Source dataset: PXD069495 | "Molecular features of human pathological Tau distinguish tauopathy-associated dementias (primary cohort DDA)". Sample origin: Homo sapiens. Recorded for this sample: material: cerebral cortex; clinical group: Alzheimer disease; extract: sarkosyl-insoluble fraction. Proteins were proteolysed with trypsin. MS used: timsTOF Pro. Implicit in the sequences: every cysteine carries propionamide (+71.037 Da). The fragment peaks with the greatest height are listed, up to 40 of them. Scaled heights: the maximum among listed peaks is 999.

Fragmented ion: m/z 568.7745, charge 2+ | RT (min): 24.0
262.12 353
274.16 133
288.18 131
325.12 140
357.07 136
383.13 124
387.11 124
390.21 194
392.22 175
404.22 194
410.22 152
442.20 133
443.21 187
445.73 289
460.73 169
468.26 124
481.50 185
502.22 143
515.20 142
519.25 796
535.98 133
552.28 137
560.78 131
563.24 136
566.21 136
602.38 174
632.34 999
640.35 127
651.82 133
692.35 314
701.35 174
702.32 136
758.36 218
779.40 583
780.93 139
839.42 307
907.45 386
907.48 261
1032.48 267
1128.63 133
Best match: NDQFLESQR [99%]
Mods: none
Molecular formula: C47H73N15O18
Monoisotopic mass: 1135.5258 Da
Bond coverage: 5 of 8
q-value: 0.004
Neutral mass: 1135.534 Da
Specificity: one end was not made by the enzyme
Order not shown by the fragments: N1-D2, S7-R9
Peak labels: 632.34 [y5+], 519.25 [y4+], 779.40 [y6+], 907.45 [y7+], 390.21 [y3+], 502.22 [y4-NH3+]